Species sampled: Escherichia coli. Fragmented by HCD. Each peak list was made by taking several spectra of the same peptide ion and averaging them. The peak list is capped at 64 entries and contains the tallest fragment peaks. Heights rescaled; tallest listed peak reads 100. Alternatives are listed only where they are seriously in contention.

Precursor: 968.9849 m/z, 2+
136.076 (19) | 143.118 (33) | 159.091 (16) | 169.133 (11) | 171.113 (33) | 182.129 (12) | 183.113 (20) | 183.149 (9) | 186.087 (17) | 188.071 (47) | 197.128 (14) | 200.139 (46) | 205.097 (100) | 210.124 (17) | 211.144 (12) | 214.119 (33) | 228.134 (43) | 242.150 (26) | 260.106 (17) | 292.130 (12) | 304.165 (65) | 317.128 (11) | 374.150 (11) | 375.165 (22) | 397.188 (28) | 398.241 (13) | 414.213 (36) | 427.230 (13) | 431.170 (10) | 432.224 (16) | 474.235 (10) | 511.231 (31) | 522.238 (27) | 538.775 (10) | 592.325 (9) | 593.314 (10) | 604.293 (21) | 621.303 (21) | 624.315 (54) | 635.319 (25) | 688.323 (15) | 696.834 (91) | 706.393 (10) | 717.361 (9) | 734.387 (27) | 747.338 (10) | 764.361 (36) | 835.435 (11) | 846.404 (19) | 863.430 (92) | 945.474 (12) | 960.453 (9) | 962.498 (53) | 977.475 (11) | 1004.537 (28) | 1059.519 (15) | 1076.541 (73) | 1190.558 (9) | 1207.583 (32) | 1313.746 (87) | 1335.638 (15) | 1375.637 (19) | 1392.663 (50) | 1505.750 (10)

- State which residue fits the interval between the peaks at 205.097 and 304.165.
  The spacing comes out at 99.068. That corresponds to valine (V), residue mass 99.068.

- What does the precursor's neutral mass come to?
  1935.955 Da, i.e. (m/z − 1.00728) × 2.

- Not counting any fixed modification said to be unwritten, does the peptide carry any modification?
  Modifications to report: none.

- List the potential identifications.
  VPYNFLEVNMQGIQVW
Confidence in the match: 0.98

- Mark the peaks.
  205.097: y1+, 863.430: b7+, 1076.541: b9+, 304.165: y2+, 962.498: b8+, 1392.663: b12+, 200.139: int(QV-CO), 228.134: int(QV), 764.361: int(PYNFLE), 414.213: y3-H2O+, 171.113: int(GI), 143.118: int(GI-CO), 214.119: int(VN), 1207.583: b10+, 734.387: b6+, 522.238: int(PYNF), 242.150: int(IQ), 635.319: int(PYNFL), 375.165: int(PYN), 621.303: b5+, 1375.637: b12-NH3+, 136.076: Y immonium, 846.404: b7-NH3+, 260.106: int(MQ), 186.087: int(QG), 432.224: y3+, 159.091: W immonium, 1335.638: b11+, 1059.519: b9-NH3+, 197.128: b2+, 398.241: int(GIQV), 427.230: int(QGIQ), 945.474: b8-NH3+, 169.133: a2+, 374.150: int(NMQ), 317.128: int(MQG), 835.435: a7+, 1505.750: b13+, 474.235: b4+, 706.393: a6+, 593.314: a5+, 431.170: int(NMQG), 717.361: b6-NH3+, 1190.558: b10-NH3+

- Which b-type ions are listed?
  b2, b4, b5, b6, b7, b8, b9, b10, b11, b12 and b13.

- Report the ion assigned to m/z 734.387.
  The ion observed at m/z 734.387 is b6+. It represents the first 6 residues (VPYNFL), charge 1+.